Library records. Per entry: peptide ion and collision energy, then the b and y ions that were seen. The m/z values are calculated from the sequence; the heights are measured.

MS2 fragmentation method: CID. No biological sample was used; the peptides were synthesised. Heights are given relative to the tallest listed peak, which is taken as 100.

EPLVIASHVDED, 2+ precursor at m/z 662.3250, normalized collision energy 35
227.103 [1.0] (b2)
263.087 [6.0] (y2)
378.114 [5.0] (y3)
439.255 [6.0] (b4)
443.201 [2.0] (y8²⁺)
473.771 [4.0] (b9²⁺)
477.183 [11.0] (y4)
492.735 [19.0] (y9²⁺)
531.285 [85.0] (b10²⁺)
549.277 [17.0] (y10²⁺)
552.339 [12.0] (b5)
595.806 [56.0] (b11²⁺)
597.804 [3.0] (y11²⁺)
614.242 [24.0] (y5)
623.376 [10.0] (b6)
701.274 [26.0] (y6)
772.311 [100.0] (y7)
847.467 [3.0] (b8)
885.395 [74.0] (y8)
946.536 [8.0] (b9)
984.463 [8.0] (y9)
1061.563 [10.0] (b10)
1097.547 [2.0] (y10)

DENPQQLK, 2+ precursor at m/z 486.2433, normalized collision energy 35
147.113 [3.0] (y1)
245.077 [59.0] (b2)
260.197 [11.0] (y2)
307.187 [4.0] (y5²⁺)
359.120 [33.0] (b3)
364.208 [24.0] (y6²⁺)
388.255 [8.0] (y3)
428.730 [9.0] (y7²⁺)
456.173 [3.0] (b4)
516.314 [4.0] (y4)
584.231 [4.0] (b5)
613.367 [100.0] (y5)
712.290 [11.0] (b6)
727.410 [87.0] (y6)
825.374 [11.0] (b7)

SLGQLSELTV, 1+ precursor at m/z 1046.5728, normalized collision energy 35
386.203 [2.0] (b4)
499.287 [12.0] (b5)
548.293 [5.0] (y5)
586.320 [7.0] (b6)
661.377 [10.0] (y6)
715.362 [27.0] (b7)
789.435 [11.0] (y7)
828.446 [99.0] (b8)
846.457 [11.0] (y8)
929.494 [100.0] (b9)

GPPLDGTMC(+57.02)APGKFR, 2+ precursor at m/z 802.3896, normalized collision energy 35
252.134 [3.3] (b3)
322.187 [8.2] (y2)
365.218 [4.9] (b4)
418.216 [1.6] (y7²⁺)
450.282 [1.6] (y3)
480.245 [39.4] (b5)
483.736 [3.3] (y8²⁺)
507.304 [3.3] (y4)
537.267 [4.9] (b6)
562.771 [16.4] (y10²⁺)
604.357 [70.5] (y5)
620.284 [16.4] (y11²⁺)
638.314 [13.1] (b7)
641.800 [6.6] (b13²⁺)
675.394 [31.2] (y6)
676.826 [11.5] (y12²⁺)
715.334 [1.6] (b14²⁺)
725.352 [45.9] (y13²⁺)
769.355 [9.8] (b8)
773.879 [9.8] (y14²⁺)
835.424 [32.8] (y7)
929.386 [4.9] (b9)
966.465 [29.5] (y8)
1000.423 [19.7] (b10)
1067.512 [13.1] (y9)
1124.534 [100.0] (y10)
1239.561 [26.2] (y11)
1282.592 [8.2] (b13)
1352.645 [9.8] (y12)
1429.660 [6.6] (b14)
1449.698 [27.9] (y13)

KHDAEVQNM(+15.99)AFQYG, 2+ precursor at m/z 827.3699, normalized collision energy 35
367.161 [3.0] (y3)
381.188 [2.0] (b3)
452.225 [2.0] (b4)
514.230 [3.0] (y4)
535.240 [2.0] (b9²⁺)
570.759 [3.0] (b10²⁺)
581.268 [10.0] (b5)
585.267 [2.0] (y5)
644.293 [9.0] (b11²⁺)
680.336 [16.0] (b6)
708.322 [76.0] (b12²⁺)
732.302 [2.0] (y6)
763.322 [5.0] (y13²⁺)
789.854 [100.0] (b13²⁺)
808.395 [10.0] (b7)
846.345 [4.0] (y7)
922.438 [4.0] (b8)
974.404 [7.0] (y8)
1069.473 [7.0] (b9)
1073.472 [9.0] (y9)
1140.510 [9.0] (b10)
1202.515 [1.0] (y10)
1287.579 [18.0] (b11)
1388.579 [1.0] (y12)
1415.637 [1.0] (b12)
1525.638 [1.0] (y13)

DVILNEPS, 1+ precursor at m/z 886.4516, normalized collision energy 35
328.187 [2.0] (b3)
441.271 [3.0] (b4)
446.188 [3.0] (y4)
555.314 [5.0] (b5)
559.272 [7.0] (y5)
672.356 [6.0] (y6)
684.356 [100.0] (b6)
771.425 [28.0] (y7)
781.409 [18.0] (b7)

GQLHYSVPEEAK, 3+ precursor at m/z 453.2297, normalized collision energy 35
186.087 [4.0] (b2)
218.150 [4.0] (y2)
287.148 [100.0] (y5²⁺)
336.682 [4.0] (y6²⁺)
343.666 [1.0] (b6²⁺)
347.193 [1.0] (y3)
380.198 [1.0] (y7²⁺)
393.201 [71.0] (b7²⁺)
436.230 [2.0] (b4)
441.727 [10.0] (b8²⁺)
476.235 [3.0] (y4)
530.259 [3.0] (y9²⁺)
570.770 [4.0] (b10²⁺)
573.288 [98.0] (y5)
586.801 [42.0] (y10²⁺)
650.830 [3.0] (y11²⁺)
672.356 [3.0] (y6)
686.326 [2.0] (b6)
785.394 [32.0] (b7)

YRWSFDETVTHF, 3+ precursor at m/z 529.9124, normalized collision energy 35
166.086 [25.8] (y1)
252.134 [6.5] (y4²⁺)
253.629 [3.2] (b3²⁺)
297.145 [3.2] (b4²⁺)
303.145 [35.5] (y2)
320.172 [12.9] (b2)
367.179 [8.1] (y6²⁺)
370.679 [14.5] (b5²⁺)
404.193 [88.7] (y3)
424.693 [19.4] (y7²⁺)
428.193 [67.7] (b6²⁺)
492.714 [59.7] (b7²⁺)
498.227 [9.7] (y8²⁺)
503.261 [100.0] (y4)
506.251 [24.2] (b3)
541.743 [3.2] (y9²⁺)
543.238 [35.5] (b8²⁺)
592.772 [35.5] (b9²⁺)
593.283 [46.8] (b4)
604.309 [66.1] (y5)
634.783 [11.3] (y10²⁺)
643.296 [11.3] (b10²⁺)
711.826 [46.8] (b11²⁺)
712.833 [75.8] (y11²⁺)
733.352 [29.0] (y6)
740.352 [33.9] (b5)
848.378 [14.5] (y7)
855.378 [19.4] (b6)
984.421 [11.3] (b7)
1085.469 [3.2] (b8)

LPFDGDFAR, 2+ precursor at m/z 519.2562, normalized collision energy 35
211.144 [4.0] (b2)
358.213 [2.0] (b3)
393.224 [7.0] (y3)
414.188 [7.0] (y7²⁺)
462.714 [100.0] (y8²⁺)
473.239 [6.0] (b4)
508.251 [2.0] (y4)
565.273 [11.0] (y5)
645.288 [4.0] (b6)
680.300 [12.0] (y6)
827.368 [23.0] (y7)
924.421 [4.0] (y8)

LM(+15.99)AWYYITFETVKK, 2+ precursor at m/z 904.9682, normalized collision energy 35
261.127 [3.6] (b2)
332.164 [14.3] (b3)
374.276 [3.6] (y3)
475.324 [10.7] (y4)
518.243 [10.7] (b4)
604.366 [10.7] (y5)
646.350 [3.6] (y10²⁺)
681.307 [17.9] (b5)
739.390 [14.3] (y11²⁺)
751.435 [25.0] (y6)
774.909 [46.4] (y12²⁺)
831.915 [3.6] (b13²⁺)
844.370 [17.9] (b6)
848.426 [21.4] (y13²⁺)
852.483 [64.3] (y7)
957.454 [14.3] (b7)
965.567 [53.6] (y8)
1058.502 [3.6] (b8)
1128.630 [100.0] (y9)
1291.693 [96.4] (y10)
1334.613 [3.6] (b10)
1477.773 [25.0] (y11)
1548.810 [42.8] (y12)

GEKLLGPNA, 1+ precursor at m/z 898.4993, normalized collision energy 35
301.151 [11.0] (y3)
315.166 [4.0] (b3)
358.172 [13.0] (y4)
428.250 [26.0] (b4)
471.256 [30.0] (y5)
541.334 [100.0] (b5)
584.340 [26.0] (y6)
598.356 [82.0] (b6)
695.409 [15.0] (b7)
712.435 [34.0] (y7)
809.452 [32.0] (b8)

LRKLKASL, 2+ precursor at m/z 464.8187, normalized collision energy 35
219.134 [14.1] (y2)
270.192 [5.4] (b2)
290.171 [2.2] (y3)
320.237 [20.7] (b5²⁺)
355.755 [27.2] (b6²⁺)
398.287 [5.4] (b3)
399.271 [56.5] (b7²⁺)
408.277 [100.0] (y7²⁺)
418.266 [7.6] (y4)
511.371 [8.7] (b4)
531.350 [2.2] (y5)
639.466 [32.6] (b5)
659.445 [7.6] (y6)
710.504 [19.6] (b6)
797.536 [2.2] (b7)
815.546 [2.2] (y7)

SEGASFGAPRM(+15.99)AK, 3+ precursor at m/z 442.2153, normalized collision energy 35
217.082 [17.0] (b2)
274.103 [1.0] (b3)
345.140 [2.0] (b4)
373.703 [2.0] (y7²⁺)
432.173 [1.0] (b5)
490.753 [10.0] (y9²⁺)
526.271 [4.0] (y10²⁺)
554.248 [100.0] (b11²⁺)
619.303 [2.0] (y12²⁺)

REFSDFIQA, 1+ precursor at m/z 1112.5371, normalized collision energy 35
433.219 [2.0] (b3)
520.251 [6.0] (b4)
635.278 [100.0] (b5)
782.347 [6.0] (b6)
895.431 [5.0] (b7)
1023.489 [17.0] (b8)